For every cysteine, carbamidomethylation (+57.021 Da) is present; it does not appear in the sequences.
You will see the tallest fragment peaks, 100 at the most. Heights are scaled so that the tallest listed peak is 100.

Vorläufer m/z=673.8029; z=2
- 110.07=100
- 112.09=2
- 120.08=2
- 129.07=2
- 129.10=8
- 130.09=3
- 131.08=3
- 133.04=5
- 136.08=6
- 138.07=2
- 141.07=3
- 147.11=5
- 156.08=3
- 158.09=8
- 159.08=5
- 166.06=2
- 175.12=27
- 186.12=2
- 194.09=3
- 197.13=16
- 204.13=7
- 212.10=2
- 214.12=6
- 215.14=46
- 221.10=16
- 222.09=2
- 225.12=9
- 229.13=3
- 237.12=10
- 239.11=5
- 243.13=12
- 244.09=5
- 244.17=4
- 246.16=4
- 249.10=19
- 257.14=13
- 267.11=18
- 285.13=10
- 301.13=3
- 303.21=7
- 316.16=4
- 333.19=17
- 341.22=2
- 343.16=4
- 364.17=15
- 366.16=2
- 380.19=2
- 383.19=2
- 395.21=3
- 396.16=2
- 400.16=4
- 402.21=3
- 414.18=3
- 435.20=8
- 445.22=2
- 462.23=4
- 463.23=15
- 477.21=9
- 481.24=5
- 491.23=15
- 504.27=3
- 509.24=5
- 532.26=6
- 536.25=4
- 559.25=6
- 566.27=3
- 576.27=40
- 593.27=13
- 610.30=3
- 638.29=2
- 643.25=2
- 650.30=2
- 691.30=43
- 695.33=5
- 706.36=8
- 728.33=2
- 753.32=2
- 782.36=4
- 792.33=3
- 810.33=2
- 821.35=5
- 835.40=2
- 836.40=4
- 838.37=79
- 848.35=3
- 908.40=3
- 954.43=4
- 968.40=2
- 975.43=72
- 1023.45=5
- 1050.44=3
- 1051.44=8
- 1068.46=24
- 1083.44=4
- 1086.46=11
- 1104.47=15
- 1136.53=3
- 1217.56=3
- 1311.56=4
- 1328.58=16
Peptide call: ELEHFDNESAR [99%]
Modifications: none
Mass error: +1.0 ppm
Residues whose order the peaks leave open: none
Assignments: 110.07: H immonium | 838.37: y7+ | 975.43: y8+ | 215.14: a2+ | 691.30: y6+ | 576.27: y5+ | 175.12: y1+ | 249.10: internal EH-H2O | 267.11: internal EH | 333.19: y3+ | 491.23: b4-H2O+ | 1104.47: y9+ | 257.14: internal HF-CO | 243.13: b2+ | 1086.46: y9-H2O+ | 285.13: internal HF | 225.12: b2-H2O+ | 158.09: y1-NH3+ | 559.25: y5-NH3+ | 509.24: b4+ | 239.11: internal EH-CO | 159.08: internal SA | 244.09: internal NE | 821.35: y7-NH3+ | 481.24: a4+ | 462.23: y4+ | 246.16: y2+ | 400.16: internal HFD | 316.16: y3-NH3+ | 1083.44: b9-H2O+ | 229.13: y2-NH3+ | 414.18: internal EHF | 141.07: internal SA-H2O | 1217.56: y10+ | 131.08: internal SA-CO | 112.09: R-NH3 immonium | 380.19: internal LEH | 120.08: F immonium | 753.32: b6-H2O+ | 638.29: b5-H2O+

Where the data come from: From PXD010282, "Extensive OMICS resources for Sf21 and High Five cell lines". The study covers Spodoptera frugiperda and Trichoplusia ni. Conditions of this sample: strain: Sf21; material: cells; extract: tryptic peptides, high pH reversed-phase prefractionated; method: MaxQuant Andromeda peak list, HCD FTMS. Digestion was done with trypsin. Processing: isotope clusters collapsed and converted to charge 1; other peaks left as measured.